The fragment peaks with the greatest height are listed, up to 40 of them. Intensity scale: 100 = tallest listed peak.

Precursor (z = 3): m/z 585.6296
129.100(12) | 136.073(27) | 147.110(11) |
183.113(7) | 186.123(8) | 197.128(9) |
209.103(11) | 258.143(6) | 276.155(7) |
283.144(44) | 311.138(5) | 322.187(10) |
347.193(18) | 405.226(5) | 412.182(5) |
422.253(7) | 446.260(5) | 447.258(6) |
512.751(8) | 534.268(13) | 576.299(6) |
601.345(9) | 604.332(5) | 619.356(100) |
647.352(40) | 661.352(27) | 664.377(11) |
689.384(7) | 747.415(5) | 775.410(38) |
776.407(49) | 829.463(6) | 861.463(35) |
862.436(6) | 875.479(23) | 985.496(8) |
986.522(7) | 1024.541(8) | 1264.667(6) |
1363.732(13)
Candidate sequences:
- EIVSIFKHFYGDDGK [low, 60%]
- something else [low, 40%]
Neutral mass: 1753.867 Da
Annotated peaks: 147.11 y1, 689.38 b6, 1264.67 b10, 661.35 b11^2, 186.12 y2-H2O, 136.07 Y immonium

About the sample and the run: Material from Mus musculus was analysed. The study asks how deficiency of insulin-degrading enzyme (IDE) affects protein homeostasis and the unfolded protein response in pancreatic beta cells. Islets from three IDE knockout and three wild-type non-obese diabetic (NOD) mice were compared by label-free proteomics, each sample injected three times. The sample: strain: NOD; material: pancreatic islets. Digestion enzyme: trypsin. Tandem mass spectra were obtained on timsTOF. Fragment peaks have been charge-reduced to 1+ wherever their charge could be determined.